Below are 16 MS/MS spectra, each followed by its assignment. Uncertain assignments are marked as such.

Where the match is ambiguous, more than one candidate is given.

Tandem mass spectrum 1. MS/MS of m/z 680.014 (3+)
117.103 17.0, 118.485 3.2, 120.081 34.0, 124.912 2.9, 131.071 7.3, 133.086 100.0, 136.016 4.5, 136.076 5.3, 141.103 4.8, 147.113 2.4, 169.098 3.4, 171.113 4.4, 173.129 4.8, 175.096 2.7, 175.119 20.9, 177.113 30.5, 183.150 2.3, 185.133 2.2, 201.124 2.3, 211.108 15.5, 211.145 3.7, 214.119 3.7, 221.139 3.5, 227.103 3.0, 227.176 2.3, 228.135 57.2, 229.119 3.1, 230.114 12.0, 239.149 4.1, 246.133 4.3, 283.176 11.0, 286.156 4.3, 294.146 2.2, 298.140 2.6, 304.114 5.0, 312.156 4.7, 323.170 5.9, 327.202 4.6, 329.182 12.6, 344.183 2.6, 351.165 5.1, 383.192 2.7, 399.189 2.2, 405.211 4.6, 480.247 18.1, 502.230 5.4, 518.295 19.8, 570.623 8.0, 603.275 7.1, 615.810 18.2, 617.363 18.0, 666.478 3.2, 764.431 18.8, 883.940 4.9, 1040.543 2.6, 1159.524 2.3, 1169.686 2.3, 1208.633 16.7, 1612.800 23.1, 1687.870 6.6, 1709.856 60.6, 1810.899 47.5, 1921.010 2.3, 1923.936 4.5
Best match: VQTPPAVDPAEFFVLTER with a sodium ion in place of a proton (+21.982 Da); the site is not settled [fairly high]
Explained peaks: 175.119 is y1, 405.211 is y3, 518.295 is y4, 617.363 is y5, 764.431 is y6, 1040.543 is y8, 1208.633 is y10, 1612.800 is y14, 1709.856 is y15, 570.623 is y15^3, 1810.899 is y16, 228.135 is b2, 329.182 is b3, 211.108 is b2-NH3, 312.156 is b3-NH3, 141.103 is internal-PA-CO, 169.098 is internal-PA, 171.113 is internal-AV, 230.114 is internal-QT, 298.140 is internal-PAE, 344.183 is internal-LTE, 502.230 is internal-PPAVD(na), 120.081 is imm(F)

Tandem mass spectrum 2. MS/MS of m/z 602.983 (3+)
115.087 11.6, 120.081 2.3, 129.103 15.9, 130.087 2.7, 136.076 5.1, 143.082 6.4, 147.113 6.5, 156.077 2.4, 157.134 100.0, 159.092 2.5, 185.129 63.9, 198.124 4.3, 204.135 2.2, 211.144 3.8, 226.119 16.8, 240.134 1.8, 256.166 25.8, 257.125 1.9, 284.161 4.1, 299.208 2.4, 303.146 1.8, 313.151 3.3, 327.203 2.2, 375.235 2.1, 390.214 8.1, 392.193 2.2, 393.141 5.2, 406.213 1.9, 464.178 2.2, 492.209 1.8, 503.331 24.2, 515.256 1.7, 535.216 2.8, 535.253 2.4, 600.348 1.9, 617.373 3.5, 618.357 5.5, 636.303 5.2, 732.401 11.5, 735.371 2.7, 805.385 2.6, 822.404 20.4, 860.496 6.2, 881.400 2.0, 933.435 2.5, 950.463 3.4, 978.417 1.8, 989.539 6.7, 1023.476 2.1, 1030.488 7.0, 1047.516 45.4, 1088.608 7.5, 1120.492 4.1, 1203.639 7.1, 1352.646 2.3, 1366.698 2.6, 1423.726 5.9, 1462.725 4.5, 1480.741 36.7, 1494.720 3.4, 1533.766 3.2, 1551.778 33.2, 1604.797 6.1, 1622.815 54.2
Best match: ALAAGGYDVEKNN(deam)SRIK [medium] / ALAAGGYDVEKN(deam)NSRIK [very low]
Localization is not certain.
Explained peaks (first sequence): 147.113 is y1, 503.331 is y4, 618.357 is y5, 732.401 is y6, 860.496 is y7, 989.539 is y8, 1088.608 is y9, 1203.639 is y10, 1366.698 is y11, 1423.726 is y12, 1480.741 is y13, 1551.778 is y14, 1622.815 is y15, 185.129 is b2, 256.166 is b3, 327.203 is b4, 129.103 is y1-H2O, 130.087 is y1-NH3, 600.348 is y5-H2O, 1462.725 is y13-H2O, 1533.766 is y14-H2O, 1604.797 is y15-H2O, 822.404 is b16-NH3^2, 157.134 is a2, 299.208 is a4, 115.087 is internal-AA-CO, 143.082 is internal-AA, 257.125 is internal-AAGG, 393.141 is internal-GGYD, 136.076 is imm(Y)

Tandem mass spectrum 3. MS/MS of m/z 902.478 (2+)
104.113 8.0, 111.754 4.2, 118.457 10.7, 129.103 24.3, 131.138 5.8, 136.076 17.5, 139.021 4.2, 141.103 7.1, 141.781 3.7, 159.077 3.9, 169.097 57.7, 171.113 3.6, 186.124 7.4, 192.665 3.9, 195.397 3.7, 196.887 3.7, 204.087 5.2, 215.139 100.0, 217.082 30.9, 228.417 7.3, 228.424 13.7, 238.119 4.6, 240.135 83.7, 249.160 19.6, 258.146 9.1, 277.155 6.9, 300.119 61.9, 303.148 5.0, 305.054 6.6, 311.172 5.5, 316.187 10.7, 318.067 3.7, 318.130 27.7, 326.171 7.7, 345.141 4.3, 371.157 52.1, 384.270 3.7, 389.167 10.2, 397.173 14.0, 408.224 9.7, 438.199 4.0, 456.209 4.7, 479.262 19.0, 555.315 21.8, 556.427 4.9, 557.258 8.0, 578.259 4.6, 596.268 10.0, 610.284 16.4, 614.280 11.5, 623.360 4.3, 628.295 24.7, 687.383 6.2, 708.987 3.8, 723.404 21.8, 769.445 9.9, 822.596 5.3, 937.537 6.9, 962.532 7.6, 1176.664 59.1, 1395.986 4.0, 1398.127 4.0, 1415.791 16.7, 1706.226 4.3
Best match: SETAPAAPAAPAPVEKTPV [high]
Explained peaks: 215.139 is y2, 316.187 is y3, 769.445 is y7, 937.537 is y9, 1176.664 is y12, 1415.791 is y15, 217.082 is b2, 318.130 is b3, 389.167 is b4, 557.258 is b6, 628.295 is b7, 555.315 is y5-H2O, 300.119 is b3-H2O, 371.157 is b4-H2O, 610.284 is b7-H2O, 141.103 is internal-AP-CO, 169.097 is internal-AP, 240.135 is internal-APA, 258.146 is internal-EK, 311.172 is internal-APAA, 326.171 is internal-PVE, 408.224 is internal-PAAPA, 479.262 is internal-PAAPAA

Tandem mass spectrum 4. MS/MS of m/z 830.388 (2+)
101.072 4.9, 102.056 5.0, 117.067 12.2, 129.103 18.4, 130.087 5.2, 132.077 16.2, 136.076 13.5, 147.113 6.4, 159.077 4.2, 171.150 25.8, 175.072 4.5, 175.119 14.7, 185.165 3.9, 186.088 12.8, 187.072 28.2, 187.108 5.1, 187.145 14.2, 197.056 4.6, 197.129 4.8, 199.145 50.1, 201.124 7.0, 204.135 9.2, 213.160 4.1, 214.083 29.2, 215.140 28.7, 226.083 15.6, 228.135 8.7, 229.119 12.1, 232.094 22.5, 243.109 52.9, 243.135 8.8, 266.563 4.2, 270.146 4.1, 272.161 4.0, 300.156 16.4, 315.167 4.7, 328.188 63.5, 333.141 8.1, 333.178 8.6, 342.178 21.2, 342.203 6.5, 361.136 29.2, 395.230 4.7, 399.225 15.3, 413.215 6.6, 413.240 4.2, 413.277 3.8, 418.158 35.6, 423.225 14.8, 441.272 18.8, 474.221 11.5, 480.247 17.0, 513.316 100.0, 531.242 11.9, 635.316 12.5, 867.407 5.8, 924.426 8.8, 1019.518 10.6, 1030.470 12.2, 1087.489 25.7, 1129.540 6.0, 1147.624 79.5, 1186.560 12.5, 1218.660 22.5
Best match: SSGEIVYC(cam)GQVFE(cam)K [medium]
Explained peaks: 147.113 is y1, 333.178 is y2, 480.247 is y3, 924.426 is y7, 1087.489 is y8, 1186.560 is y9, 175.072 is b2, 232.094 is b3, 361.136 is b4, 474.221 is b5, 129.103 is y1-H2O, 130.087 is y1-NH3, 315.167 is y2-H2O, 214.083 is b3-H2O, 333.141 is a4, 101.072 is imm(Q), 102.056 is imm(E), 136.076 is imm(Y)

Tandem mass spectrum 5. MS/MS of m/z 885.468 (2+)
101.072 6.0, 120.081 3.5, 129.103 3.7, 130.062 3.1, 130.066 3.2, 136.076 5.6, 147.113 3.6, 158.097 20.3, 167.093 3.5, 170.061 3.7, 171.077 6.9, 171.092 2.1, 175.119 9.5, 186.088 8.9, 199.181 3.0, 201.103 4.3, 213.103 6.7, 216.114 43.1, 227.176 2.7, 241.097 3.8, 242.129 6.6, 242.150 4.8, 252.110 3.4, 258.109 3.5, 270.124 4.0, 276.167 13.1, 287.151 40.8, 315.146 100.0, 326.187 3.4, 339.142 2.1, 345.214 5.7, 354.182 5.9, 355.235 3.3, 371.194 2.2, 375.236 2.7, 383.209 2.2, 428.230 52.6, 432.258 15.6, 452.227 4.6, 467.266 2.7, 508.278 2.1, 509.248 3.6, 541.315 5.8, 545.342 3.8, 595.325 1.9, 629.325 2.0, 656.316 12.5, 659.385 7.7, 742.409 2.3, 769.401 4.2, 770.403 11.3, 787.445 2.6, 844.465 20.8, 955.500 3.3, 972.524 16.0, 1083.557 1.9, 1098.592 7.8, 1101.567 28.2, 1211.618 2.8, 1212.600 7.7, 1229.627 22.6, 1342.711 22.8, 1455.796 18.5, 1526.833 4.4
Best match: (cam)-WALLQEQGQNLGVTR [fairly high]
Explained peaks: 175.119 is y1, 276.167 is y2, 375.236 is y3, 432.258 is y4, 545.342 is y5, 659.385 is y6, 787.445 is y7, 844.465 is y8, 972.524 is y9, 1101.567 is y10, 1229.627 is y11, 1342.711 is y12, 1455.796 is y13, 1526.833 is y14, 315.146 is b2, 428.230 is b3, 541.315 is b4, 955.500 is y9-NH3, 1083.557 is y10-H2O, 1211.618 is y11-H2O, 1212.600 is y11-NH3, 216.114 is a1, 287.151 is a2, 186.088 is internal-QG, 199.181 is internal-LL-CO, 227.176 is internal-LL, 242.150 is internal-LQ, 258.109 is internal-QE, 355.235 is internal-LLQ, 371.194 is internal-LQE, 101.072 is imm(Q)

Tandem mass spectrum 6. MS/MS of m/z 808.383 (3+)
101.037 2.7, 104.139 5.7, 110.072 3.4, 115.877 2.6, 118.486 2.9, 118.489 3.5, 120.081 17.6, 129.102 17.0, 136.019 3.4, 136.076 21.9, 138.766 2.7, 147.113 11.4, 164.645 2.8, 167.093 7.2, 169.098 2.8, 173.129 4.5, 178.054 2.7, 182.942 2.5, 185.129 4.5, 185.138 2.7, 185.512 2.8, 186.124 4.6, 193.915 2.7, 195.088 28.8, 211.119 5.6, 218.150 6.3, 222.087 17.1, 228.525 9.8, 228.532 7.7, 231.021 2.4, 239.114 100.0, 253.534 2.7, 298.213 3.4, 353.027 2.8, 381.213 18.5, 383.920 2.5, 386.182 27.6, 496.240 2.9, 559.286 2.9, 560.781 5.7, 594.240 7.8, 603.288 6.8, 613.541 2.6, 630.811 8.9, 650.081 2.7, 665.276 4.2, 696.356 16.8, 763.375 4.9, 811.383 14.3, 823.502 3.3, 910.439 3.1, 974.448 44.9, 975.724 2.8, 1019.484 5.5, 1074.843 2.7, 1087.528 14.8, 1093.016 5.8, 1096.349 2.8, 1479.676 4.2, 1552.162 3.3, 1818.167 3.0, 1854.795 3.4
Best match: THFGGGK(cam)TTGFGMIYDSLDYAK [medium]
Explained peaks: 147.113 is y1, 218.150 is y2, 381.213 is y3, 496.240 is y4, 696.356 is y6, 811.383 is y7, 974.448 is y8, 1087.528 is y9, 1479.676 is y13, 1019.484 is y19^2, 1093.016 is y20^2, 239.114 is b2, 386.182 is b3, 603.288 is b12^2, 129.102 is y1-H2O, 211.119 is a2, 110.072 is imm(H), 120.081 is imm(F), 136.076 is imm(Y)

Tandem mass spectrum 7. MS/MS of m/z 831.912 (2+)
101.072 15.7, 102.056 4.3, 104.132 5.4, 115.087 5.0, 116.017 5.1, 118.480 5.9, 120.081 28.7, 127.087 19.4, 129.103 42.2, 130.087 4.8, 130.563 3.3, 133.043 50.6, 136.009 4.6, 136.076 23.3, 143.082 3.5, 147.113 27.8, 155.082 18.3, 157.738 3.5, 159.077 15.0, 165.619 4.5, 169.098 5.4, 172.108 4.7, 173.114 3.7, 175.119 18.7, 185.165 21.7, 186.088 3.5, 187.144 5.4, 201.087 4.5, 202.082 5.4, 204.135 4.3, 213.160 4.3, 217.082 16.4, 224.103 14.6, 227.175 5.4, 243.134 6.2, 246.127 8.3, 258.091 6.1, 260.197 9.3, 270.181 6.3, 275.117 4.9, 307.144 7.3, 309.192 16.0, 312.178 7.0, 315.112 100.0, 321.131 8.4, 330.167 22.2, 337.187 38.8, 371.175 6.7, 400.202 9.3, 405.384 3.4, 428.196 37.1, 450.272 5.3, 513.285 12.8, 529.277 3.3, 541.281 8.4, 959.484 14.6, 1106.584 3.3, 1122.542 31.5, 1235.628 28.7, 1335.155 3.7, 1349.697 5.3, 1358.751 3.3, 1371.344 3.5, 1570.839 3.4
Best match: GPC(cam)IIYNED(cam)NGIIK [low] / GPC(cam)IIYNE(cam)DNGIIK [very low]
Localization is not certain.
Explained peaks (first sequence): 147.113 is y1, 260.197 is y2, 959.484 is y8, 1122.542 is y9, 1235.628 is y10, 155.082 is b2, 315.112 is b3, 428.196 is b4, 541.281 is b5, 129.103 is y1-H2O, 130.087 is y1-NH3, 127.087 is a2, 400.202 is a4, 513.285 is a5, 371.175 is internal-PC(cam)I, 102.056 is imm(E), 133.043 is imm(C(cam)), 136.076 is imm(Y)

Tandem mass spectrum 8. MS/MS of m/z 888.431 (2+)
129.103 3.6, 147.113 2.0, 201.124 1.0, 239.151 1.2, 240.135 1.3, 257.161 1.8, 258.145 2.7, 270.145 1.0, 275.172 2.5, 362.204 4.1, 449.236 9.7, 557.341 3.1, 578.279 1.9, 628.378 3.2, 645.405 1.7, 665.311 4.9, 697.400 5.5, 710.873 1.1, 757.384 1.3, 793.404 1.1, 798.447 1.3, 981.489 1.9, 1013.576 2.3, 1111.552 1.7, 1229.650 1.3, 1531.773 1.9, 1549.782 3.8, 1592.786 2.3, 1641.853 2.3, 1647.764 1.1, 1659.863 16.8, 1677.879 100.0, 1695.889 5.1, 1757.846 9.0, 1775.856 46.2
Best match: LSSLRAS(ph)TSKSESSQK [high]
Explained peaks: 147.113 is y1, 275.172 is y2, 362.204 is y3, 449.236 is y4, 578.279 is y5, 665.311 is y6, 793.404 is y7, 981.489 is y9, 201.124 is b2, 557.341 is b5, 628.378 is b6, 1111.552 is b10, 129.103 is y1-H2O, 257.161 is y2-H2O, 258.145 is y2-NH3, 270.145 is b3-H2O, 697.400 is b7-H3PO4, 798.447 is b8-H3PO4, 1013.576 is b10-H3PO4, 1229.650 is b12-H3PO4, 1531.773 is b15-H3PO4, 1775.856 is prec

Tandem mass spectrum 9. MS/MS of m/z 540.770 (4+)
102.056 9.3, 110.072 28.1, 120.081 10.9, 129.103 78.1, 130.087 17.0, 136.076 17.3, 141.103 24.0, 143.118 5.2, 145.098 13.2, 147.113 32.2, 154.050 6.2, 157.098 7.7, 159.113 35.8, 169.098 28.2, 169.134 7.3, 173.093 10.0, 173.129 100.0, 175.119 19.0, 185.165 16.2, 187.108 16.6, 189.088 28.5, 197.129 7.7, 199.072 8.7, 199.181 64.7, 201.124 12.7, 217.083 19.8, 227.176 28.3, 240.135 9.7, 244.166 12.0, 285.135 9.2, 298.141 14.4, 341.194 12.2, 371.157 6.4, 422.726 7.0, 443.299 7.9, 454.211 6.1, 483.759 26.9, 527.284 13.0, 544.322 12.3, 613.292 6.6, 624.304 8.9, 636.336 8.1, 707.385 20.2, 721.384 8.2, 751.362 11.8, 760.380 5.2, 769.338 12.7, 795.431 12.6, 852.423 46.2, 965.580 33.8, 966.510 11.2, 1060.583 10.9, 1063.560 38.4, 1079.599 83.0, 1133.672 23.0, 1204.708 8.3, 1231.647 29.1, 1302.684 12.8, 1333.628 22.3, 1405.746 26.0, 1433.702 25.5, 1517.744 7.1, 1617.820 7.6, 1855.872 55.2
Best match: SETAPAETAAPAPVEKS(ph)PAKK [medium]
Explained peaks: 147.113 is y1, 443.299 is y4, 966.510 is y8, 483.759 is y8^2, 1063.560 is y9, 1231.647 is y11, 1302.684 is y12, 217.083 is b2, 129.103 is y1-H2O, 130.087 is y1-NH3, 965.580 is y9-H3PO4, 1133.672 is y11-H3PO4, 1204.708 is y12-H3PO4, 199.072 is b2-H2O, 371.157 is b4-H2O, 769.338 is b8-H2O, 189.088 is a2, 240.135 is internal-APA, 298.141 is internal-PAE, 102.056 is imm(E)

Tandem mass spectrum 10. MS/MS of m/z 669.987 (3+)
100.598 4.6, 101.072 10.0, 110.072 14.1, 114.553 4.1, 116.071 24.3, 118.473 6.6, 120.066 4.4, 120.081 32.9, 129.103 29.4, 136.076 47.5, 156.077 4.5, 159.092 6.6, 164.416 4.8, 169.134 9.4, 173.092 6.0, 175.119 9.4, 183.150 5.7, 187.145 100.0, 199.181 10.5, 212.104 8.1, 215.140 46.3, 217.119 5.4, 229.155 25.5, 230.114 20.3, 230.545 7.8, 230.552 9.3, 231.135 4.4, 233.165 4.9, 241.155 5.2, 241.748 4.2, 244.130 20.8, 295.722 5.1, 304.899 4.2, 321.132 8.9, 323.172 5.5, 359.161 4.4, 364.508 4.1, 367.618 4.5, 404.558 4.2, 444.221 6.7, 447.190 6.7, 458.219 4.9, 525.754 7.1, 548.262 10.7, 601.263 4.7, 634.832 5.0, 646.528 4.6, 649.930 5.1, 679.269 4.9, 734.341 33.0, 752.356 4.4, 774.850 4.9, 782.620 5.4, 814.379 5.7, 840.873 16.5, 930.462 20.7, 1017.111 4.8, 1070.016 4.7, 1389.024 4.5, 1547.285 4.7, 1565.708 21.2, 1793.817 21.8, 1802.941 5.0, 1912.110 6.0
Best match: TLLDQHGQYPVWMNQR and a sodium ion in place of a proton (+21.982 Da), position not fixed by the fragments [low]
Explained peaks: 175.119 is y1, 548.262 is y4, 734.341 is y5, 930.462 is y7, 840.873 is y13^2, 1793.817 is y14, 215.140 is b2, 458.219 is b8^2, 359.161 is y5-NH3^2, 187.145 is a2, 101.072 is imm(Q), 110.072 is imm(H), 136.076 is imm(Y), 159.092 is imm(W)

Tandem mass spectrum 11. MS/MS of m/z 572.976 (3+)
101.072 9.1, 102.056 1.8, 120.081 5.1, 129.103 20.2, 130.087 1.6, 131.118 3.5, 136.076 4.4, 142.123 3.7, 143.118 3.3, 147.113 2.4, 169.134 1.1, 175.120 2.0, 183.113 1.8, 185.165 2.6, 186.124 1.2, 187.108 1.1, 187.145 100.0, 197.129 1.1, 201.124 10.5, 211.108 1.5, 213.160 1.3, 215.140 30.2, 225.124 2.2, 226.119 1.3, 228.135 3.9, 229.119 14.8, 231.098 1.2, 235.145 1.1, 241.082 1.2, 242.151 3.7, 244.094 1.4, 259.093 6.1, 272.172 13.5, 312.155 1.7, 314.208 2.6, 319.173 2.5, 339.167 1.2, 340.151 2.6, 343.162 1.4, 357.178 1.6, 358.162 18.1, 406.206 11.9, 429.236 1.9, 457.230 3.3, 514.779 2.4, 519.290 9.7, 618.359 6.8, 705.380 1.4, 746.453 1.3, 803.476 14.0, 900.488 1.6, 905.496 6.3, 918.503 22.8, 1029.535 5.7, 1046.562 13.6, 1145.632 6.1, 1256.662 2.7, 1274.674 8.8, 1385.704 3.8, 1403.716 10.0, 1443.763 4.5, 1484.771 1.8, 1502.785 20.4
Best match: no confident match

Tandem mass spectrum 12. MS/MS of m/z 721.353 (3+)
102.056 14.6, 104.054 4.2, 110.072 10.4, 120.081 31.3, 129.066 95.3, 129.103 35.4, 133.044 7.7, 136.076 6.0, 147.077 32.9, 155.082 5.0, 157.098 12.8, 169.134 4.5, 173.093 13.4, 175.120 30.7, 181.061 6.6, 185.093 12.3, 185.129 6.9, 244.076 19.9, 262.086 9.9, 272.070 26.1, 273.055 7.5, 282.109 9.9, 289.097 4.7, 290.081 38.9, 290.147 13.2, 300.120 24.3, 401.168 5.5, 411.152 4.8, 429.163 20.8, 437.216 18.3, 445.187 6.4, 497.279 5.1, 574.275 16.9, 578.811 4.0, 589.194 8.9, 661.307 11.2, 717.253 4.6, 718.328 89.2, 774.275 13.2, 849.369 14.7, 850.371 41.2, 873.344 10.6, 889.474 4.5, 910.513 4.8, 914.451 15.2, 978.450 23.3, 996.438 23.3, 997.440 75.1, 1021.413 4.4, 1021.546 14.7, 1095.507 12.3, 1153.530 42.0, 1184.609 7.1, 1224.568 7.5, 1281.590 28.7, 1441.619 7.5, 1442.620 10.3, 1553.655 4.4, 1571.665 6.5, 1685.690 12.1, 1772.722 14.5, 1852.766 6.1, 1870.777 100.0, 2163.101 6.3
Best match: KTLLDQHGQYPVW(diox)M(ox)NQR [very low]
Explained peaks: 175.120 is y1, 978.450 is y7, 1021.546 is b9, 1184.609 is b10, 718.328 is y5-CH4SO, 914.451 is y7-CH4SO, 104.054 is imm(M), 110.072 is imm(H), 136.076 is imm(Y)

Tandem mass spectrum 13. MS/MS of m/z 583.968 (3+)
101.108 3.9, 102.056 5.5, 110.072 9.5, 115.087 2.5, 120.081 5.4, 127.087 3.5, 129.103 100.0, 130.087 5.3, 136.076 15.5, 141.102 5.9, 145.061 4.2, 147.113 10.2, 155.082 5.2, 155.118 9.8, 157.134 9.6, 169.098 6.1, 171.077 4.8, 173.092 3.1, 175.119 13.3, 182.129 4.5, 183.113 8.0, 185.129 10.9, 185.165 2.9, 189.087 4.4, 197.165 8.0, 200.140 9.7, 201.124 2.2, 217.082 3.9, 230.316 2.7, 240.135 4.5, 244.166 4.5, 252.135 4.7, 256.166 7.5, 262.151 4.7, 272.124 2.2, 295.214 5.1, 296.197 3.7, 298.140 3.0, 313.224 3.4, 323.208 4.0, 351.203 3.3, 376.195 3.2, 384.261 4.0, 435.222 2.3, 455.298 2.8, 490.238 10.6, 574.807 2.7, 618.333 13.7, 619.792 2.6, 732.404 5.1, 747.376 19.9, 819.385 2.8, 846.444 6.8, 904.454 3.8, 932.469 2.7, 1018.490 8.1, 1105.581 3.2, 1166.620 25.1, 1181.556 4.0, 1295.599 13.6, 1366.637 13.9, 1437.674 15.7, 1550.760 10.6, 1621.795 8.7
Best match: KALAAGGYD(cam)VEKNNSR [fairly high]
Explained peaks: 175.119 is y1, 262.151 is y2, 376.195 is y3, 490.238 is y4, 618.333 is y5, 747.376 is y6, 846.444 is y7, 1018.490 is y8, 1181.556 is y9, 619.792 is y10^2, 1295.599 is y11, 1366.637 is y12, 1437.674 is y13, 1550.760 is y14, 1621.795 is y15, 200.140 is b2, 313.224 is b3, 384.261 is b4, 455.298 is b5, 732.404 is b8, 904.454 is b9, 182.129 is b2-H2O, 183.113 is b2-NH3, 295.214 is b3-H2O, 296.197 is b3-NH3, 101.108 is a1, 157.134 is internal-AL-CO, 185.129 is internal-AL, 256.166 is internal-ALA, 272.124 is internal-D(cam)V, 102.056 is imm(E), 136.076 is imm(Y)

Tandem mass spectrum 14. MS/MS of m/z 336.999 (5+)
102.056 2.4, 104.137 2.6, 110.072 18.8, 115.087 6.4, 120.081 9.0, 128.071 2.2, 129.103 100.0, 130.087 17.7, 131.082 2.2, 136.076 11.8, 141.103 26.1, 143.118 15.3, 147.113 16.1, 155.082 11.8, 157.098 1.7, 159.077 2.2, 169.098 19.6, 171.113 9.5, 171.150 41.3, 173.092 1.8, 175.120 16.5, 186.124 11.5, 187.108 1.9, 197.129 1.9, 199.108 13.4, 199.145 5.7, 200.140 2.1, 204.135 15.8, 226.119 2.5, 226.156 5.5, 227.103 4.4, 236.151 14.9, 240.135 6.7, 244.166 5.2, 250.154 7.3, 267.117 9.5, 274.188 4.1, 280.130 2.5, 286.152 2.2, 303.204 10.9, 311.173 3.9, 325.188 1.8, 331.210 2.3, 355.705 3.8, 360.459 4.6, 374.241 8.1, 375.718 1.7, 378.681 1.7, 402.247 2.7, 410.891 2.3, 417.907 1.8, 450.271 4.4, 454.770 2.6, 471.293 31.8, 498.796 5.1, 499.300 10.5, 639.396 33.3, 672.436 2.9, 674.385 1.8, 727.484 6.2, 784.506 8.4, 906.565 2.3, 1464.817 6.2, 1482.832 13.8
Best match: VVPEKGTADKK(cam)PAVGK [very low] / VVPEKGTADK(cam)KPAVGK [very low] / VVPEKGTAD(cam)KKPAVGK [very low]
Localization is not certain.
Explained peaks (first sequence): 147.113 is y1, 204.135 is y2, 303.204 is y3, 374.241 is y4, 471.293 is y5, 236.151 is y5^2, 784.506 is y7, 450.271 is y8^2, 1482.832 is y14, 199.145 is b2, 129.103 is y1-H2O, 130.087 is y1-NH3, 186.124 is y2-H2O, 187.108 is y2-NH3, 1464.817 is y14-H2O, 171.150 is a2, 325.188 is internal-PAVG, 102.056 is imm(E)

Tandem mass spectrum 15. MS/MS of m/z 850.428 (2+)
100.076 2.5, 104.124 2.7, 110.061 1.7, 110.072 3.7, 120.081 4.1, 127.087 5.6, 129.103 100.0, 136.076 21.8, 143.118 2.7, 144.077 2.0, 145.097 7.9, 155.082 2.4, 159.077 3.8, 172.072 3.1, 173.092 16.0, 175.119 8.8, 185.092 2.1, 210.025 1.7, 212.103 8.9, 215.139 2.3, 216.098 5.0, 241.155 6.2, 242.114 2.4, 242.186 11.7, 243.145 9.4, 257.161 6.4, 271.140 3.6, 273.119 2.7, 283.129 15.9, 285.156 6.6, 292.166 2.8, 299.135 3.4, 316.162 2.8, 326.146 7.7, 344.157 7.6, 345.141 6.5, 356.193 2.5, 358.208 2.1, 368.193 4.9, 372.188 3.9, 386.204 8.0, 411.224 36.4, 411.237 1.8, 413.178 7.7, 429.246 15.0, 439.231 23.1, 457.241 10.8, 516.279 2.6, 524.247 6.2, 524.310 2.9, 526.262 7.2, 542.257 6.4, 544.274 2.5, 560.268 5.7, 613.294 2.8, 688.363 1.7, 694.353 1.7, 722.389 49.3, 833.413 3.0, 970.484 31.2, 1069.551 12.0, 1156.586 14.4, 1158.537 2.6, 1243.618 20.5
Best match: ATGGGLSSVGGGSSTIKYT [high]
Explained peaks: 283.129 is y2, 411.224 is y3, 524.310 is y4, 970.484 is y10, 1069.551 is y11, 1156.586 is y12, 1243.618 is y13, 173.092 is b2, 344.157 is b5, 457.241 is b6, 544.274 is b7, 155.082 is b2-H2O, 212.103 is b3-H2O, 326.146 is b5-H2O, 439.231 is b6-H2O, 526.262 is b7-H2O, 613.294 is b8-H2O, 1158.537 is b15-H2O, 145.097 is a2, 316.162 is a5, 429.246 is a6, 516.279 is a7, 159.077 is internal-TG, 172.072 is internal-GGG, 215.139 is internal-TI, 216.098 is internal-TGG, 242.186 is internal-IK, 271.140 is internal-VGGG, 273.119 is internal-TGGG, 285.156 is internal-GGGL, 292.166 is internal-KY, 136.076 is imm(Y)

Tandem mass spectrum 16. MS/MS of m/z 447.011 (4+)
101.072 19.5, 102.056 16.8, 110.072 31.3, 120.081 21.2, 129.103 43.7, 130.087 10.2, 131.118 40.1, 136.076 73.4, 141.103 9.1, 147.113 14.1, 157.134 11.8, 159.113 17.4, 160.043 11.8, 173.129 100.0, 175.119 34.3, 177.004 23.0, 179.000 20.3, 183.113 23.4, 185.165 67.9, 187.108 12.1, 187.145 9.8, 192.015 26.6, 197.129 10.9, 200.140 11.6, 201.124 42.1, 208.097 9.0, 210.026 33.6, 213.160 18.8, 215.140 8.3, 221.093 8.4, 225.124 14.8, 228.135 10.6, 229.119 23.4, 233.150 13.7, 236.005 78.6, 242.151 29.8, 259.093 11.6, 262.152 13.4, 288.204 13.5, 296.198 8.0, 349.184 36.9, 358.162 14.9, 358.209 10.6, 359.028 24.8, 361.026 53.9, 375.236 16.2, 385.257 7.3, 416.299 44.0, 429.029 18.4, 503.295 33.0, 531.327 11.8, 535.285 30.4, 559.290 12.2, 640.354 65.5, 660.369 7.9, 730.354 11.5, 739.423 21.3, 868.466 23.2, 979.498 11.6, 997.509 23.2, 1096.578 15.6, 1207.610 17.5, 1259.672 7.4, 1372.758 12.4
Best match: VLTVINQTQKEN(deam)LRK [fairly high]
Explained peaks: 147.113 is y1, 416.299 is y3, 531.327 is y4, 660.369 is y5, 1259.672 is y10, 1372.758 is y11, 213.160 is b2, 129.103 is y1-H2O, 130.087 is y1-NH3, 200.140 is y3-NH3^2, 296.198 is b3-H2O, 185.165 is a2, 101.072 is imm(Q), 102.056 is imm(E)

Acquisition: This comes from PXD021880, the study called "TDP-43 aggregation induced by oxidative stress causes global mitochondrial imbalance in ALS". The sample originates from Mus musculus. The proteins were cleaved with trypsin. The peptides were measured on Q Exactive HF. Multiply charged fragments may be listed at their singly charged m/z, since the data were charge-deconvoluted.